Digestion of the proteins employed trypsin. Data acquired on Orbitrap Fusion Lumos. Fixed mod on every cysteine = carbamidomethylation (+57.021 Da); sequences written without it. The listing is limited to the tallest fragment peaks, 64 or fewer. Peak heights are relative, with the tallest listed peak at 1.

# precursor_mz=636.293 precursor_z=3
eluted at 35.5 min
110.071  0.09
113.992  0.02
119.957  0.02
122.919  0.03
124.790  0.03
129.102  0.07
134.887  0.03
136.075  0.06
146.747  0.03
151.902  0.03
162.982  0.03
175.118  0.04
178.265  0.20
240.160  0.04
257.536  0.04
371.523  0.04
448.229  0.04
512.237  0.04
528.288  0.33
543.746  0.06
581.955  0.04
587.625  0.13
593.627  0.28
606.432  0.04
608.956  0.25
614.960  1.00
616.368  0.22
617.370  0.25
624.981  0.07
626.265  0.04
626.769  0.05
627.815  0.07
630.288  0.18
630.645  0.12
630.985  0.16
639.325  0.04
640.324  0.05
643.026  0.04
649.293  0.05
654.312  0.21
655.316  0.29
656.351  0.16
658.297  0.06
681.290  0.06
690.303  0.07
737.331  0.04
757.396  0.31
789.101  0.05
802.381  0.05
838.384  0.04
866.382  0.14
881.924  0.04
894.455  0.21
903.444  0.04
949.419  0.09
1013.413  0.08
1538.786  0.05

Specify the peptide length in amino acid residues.
The peptide is 15 residues long.

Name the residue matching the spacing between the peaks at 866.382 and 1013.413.
gap=147.031; residue=methionine (M) with oxidation; residue mass=147.035

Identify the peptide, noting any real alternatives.
RM[+15.9949]ENVGYM[+15.9949]HTQPQQR
Certainty: very high
Also possible: -

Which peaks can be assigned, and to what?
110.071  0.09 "imm. H"
113.992  0.02 "?"
119.957  0.02 "?"
122.919  0.03 "?"
124.790  0.03 "?"
129.102  0.07 "?"
134.887  0.03 "?"
136.075  0.06 "imm. Y"
146.747  0.03 "?"
151.902  0.03 "?"
162.982  0.03 "?"
175.118  0.04 "y1"
178.265  0.20 "?"
240.160  0.04 "?"
257.536  0.04 "?"
371.523  0.04 "?"
448.229  0.04 "?"
512.237  0.04 "y8-H2O++"
528.288  0.33 "y4"
543.746  0.06 "?"
581.955  0.04 "?"
587.625  0.13 "?"
593.627  0.28 "?"
606.432  0.04 "?"
608.956  0.25 "?"
614.960  1.00 "p-CH4SO+++"
616.368  0.22 "?"
617.370  0.25 "?"
624.981  0.07 "?"
626.265  0.04 "b10++"
626.769  0.05 "b10++ iso1"
627.815  0.07 "?"
630.288  0.18 "p-H2O+++"
630.645  0.12 "?"
630.985  0.16 "?"
639.325  0.04 "y5-NH3"
640.324  0.05 "?"
643.026  0.04 "?"
649.293  0.05 "?"
654.312  0.21 "?"
655.316  0.29 "?"
656.351  0.16 "y5"
658.297  0.06 "?"
681.290  0.06 "b11-H2O++"
690.303  0.07 "b11++"
737.331  0.04 "?"
757.396  0.31 "y6"
789.101  0.05 "?"
802.381  0.05 "y13++"
838.384  0.04 "a7"
866.382  0.14 "b7"
881.924  0.04 "?"
894.455  0.21 "y7"
903.444  0.04 "?"
949.419  0.09 "b8-CH4SO"
1013.413  0.08 "b8"
1538.786  0.05 "?"